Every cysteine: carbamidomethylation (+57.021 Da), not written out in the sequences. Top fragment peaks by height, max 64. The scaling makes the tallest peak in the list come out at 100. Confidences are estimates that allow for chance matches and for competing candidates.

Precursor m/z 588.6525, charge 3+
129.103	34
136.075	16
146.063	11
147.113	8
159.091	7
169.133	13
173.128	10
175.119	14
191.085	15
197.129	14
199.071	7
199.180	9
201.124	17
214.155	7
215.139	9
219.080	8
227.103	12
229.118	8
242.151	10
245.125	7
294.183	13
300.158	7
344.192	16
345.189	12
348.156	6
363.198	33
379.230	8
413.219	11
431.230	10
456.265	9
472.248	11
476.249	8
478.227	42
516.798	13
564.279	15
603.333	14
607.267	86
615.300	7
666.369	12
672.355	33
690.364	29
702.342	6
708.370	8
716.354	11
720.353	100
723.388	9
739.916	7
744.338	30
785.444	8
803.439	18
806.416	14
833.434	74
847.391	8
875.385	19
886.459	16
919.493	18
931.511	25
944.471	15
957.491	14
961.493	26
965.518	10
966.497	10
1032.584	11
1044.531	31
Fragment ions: 175.119 y1; 363.198 y3; 478.227 y4; 607.267 y5; 720.353 y6; 833.434 y7; 961.493 y8; 456.265 b4; 603.333 b5; 690.364 b6; 803.439 b7; 931.511 b8; 245.125 y2-NH3; 345.189 y3-H2O; 702.342 y6-H2O; 944.471 y8-NH3; 472.248 y8-H2O²⁺; 672.355 b6-H2O; 785.444 b7-H2O; 169.133 int. PV-CO; 173.128 int. SI-CO; 197.129 int. PV; 201.124 int. SI; 214.155 int. IQ-CO; 242.151 int. IQ; 431.230 int. PVFS; 476.249 int. FSIQ
Best candidate: KMPVFSIQLLEDTSR - firm
Error: +3.9 ppm
Backbone bonds with an ion: 10 of 14
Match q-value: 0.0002
From protein: Gamma-glutamyl phosphate reductase (proA, B0MDN2)
Organism: Anaerostipes caccae
Measured neutral mass: 1762.936 Da
Order not fixed by the main ion series: K1-V4, T13-S14

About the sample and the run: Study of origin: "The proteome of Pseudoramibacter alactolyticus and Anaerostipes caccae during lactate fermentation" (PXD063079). Species in the dataset: Anaerostipes caccae and Pseudoramibacter alactolyticus. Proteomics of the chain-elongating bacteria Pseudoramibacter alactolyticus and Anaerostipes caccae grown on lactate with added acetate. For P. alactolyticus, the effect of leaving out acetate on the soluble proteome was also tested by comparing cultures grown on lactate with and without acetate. Sample conditions: material: cells; time: mid-exponential phase. The protein sample was treated with trypsin for digestion. The instrument was Q Exactive, and the fragmentation method was HCD.